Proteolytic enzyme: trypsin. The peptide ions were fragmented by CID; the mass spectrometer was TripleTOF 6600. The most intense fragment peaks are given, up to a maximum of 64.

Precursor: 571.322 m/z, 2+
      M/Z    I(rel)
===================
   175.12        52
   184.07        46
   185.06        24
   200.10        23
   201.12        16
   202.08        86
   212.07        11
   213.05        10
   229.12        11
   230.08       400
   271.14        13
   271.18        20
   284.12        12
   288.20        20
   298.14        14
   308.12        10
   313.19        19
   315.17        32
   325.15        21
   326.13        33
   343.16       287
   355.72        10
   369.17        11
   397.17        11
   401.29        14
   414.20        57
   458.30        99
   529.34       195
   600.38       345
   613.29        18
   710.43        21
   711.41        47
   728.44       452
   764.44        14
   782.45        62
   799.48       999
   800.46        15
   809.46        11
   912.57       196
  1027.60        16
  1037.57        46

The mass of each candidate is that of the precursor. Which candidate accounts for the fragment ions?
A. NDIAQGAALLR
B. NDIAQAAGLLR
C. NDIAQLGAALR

The answer is NDIAQAAGLLR, option B.

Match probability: 99%
What each peak is: {"175.12": "y_1", "200.10": "internal AQ", "201.12": "internal DI-28", "202.08": "a_2", "212.07": "b_2-18", "213.05": "b_2-17", "229.12": "internal DI", "230.08": "b_2", "271.14": "internal AQA", "271.18": "y_2-17", "288.20": "y_2", "313.19": "internal IAQ", "315.17": "a_3", "325.15": "b_3-18", "326.13": "b_3-17", "343.16": "b_3", "397.17": "b_4-17", "401.29": "y_3", "414.20": "b_4", "458.30": "y_4", "529.34": "y_5", "600.38": "y_6", "613.29": "b_6", "711.41": "y_7-17", "728.44": "y_7", "782.45": "y_8-17", "799.48": "y_8", "912.57": "y_9", "1027.60": "y_10"}